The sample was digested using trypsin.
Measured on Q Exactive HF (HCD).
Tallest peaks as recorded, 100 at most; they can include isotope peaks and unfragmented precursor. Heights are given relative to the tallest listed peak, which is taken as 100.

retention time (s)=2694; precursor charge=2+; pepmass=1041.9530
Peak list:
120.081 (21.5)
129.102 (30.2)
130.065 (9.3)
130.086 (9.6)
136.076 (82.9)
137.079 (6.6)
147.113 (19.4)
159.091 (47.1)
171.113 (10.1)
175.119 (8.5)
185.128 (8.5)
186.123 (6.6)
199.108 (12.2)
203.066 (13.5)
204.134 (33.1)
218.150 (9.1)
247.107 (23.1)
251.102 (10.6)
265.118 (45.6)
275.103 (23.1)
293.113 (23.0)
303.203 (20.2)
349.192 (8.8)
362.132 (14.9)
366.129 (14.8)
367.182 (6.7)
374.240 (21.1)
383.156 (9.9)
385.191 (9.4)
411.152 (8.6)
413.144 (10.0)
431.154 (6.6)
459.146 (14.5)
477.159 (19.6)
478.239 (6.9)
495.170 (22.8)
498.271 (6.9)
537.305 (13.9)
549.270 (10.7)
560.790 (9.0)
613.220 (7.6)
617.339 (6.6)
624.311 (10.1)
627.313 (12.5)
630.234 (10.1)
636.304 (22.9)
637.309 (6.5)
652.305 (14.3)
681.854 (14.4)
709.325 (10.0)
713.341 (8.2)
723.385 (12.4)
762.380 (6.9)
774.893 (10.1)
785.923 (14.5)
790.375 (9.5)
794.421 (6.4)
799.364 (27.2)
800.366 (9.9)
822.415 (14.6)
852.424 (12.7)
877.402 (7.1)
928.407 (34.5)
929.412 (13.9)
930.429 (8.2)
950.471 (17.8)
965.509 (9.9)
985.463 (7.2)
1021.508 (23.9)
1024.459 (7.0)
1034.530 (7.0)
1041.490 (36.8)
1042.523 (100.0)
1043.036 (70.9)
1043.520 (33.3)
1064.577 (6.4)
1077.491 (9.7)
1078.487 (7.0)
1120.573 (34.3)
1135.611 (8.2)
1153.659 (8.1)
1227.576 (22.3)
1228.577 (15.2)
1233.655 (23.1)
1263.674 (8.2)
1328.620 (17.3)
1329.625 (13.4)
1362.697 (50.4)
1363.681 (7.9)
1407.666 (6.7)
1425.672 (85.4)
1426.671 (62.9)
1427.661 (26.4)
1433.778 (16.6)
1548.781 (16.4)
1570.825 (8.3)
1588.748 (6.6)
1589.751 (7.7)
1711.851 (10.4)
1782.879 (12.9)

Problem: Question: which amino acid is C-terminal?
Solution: Lysine, K.

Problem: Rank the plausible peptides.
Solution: EYSDYPTWLEYSAEMAK
Assignment confidence: 0.99

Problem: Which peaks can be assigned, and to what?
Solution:
129.102 y1-18
130.086 y1-17
136.076 imm Y
137.079 imm Y 13C
147.113 y1
159.091 imm W
171.113 internal-PT-28
199.108 internal-PT
203.066 internal-SD
218.150 y2
251.102 internal-YS
265.118 a2
275.103 b2-18
293.113 b2
349.192 y3
362.132 b3-18
366.129 internal-YSD
477.159 b4-18
478.239 y4
495.170 b4
498.271 internal-PTWL
549.270 y5
627.313 internal-PTWLE
636.304 y6
637.309 y6 13C
713.341 y12(2+)
790.375 internal-PTWLEY
799.364 y7
800.366 y7 13C
928.407 y8
929.412 y8 13C
1024.459 y9-17
1227.576 y10
1228.577 y10 13C
1328.620 y11
1329.625 y11 13C
1407.666 y12-18
1425.672 y12
1426.671 y12 13C
1588.748 y13
1589.751 y13 13C